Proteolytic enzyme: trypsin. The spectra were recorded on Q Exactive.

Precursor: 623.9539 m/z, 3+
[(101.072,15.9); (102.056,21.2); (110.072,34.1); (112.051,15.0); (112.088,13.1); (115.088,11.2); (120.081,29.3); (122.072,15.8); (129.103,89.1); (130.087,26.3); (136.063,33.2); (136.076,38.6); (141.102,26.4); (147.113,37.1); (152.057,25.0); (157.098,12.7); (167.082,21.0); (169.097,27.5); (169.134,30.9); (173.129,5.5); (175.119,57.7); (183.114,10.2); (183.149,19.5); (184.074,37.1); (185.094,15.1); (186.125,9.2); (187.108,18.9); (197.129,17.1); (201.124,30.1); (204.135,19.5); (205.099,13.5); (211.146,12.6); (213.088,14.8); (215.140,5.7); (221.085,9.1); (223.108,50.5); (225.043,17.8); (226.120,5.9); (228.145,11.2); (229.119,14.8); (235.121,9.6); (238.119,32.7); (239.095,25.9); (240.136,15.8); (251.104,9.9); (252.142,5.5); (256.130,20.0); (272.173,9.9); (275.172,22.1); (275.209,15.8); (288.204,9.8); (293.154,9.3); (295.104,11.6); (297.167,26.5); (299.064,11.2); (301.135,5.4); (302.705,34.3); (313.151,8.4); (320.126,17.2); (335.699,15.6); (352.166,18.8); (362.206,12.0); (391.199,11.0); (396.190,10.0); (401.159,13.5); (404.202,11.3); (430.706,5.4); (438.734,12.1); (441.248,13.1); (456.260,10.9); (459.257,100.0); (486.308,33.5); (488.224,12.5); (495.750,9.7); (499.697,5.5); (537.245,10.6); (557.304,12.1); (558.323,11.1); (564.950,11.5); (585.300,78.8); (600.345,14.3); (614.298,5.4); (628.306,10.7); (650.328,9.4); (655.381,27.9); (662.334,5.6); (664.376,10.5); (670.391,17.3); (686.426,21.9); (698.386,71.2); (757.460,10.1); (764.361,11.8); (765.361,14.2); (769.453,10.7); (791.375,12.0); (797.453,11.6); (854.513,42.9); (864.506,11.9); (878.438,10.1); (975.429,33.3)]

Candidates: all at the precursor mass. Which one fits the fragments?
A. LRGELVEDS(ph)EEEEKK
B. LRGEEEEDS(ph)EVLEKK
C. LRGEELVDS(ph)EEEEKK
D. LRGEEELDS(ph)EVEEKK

C, LRGEELVDS(ph)EEEEKK. The counts of b and y ions that match are 7 for A, 5 for B, 10 for C and 5 for D.

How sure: high, 99%
Ion assignments: y1 +K (147.113), y2 +K (275.209), y5 +EEE (662.334), y6 +E (791.375), y6(2+) (396.190), b4 (456.260), b5 +E (585.300), b5(2+) (293.154), b6 +L (698.386), b7 +V (797.453), y1-H2O (129.103), y1-NH3 (130.087), y7-H3PO4(2+) (430.706), y8-H3PO4 (975.429), y8-H3PO4(2+) (488.224), a5 (557.304), a6 (670.391), a7 (769.453), E immonium (102.056), R-NH3 immonium (112.088)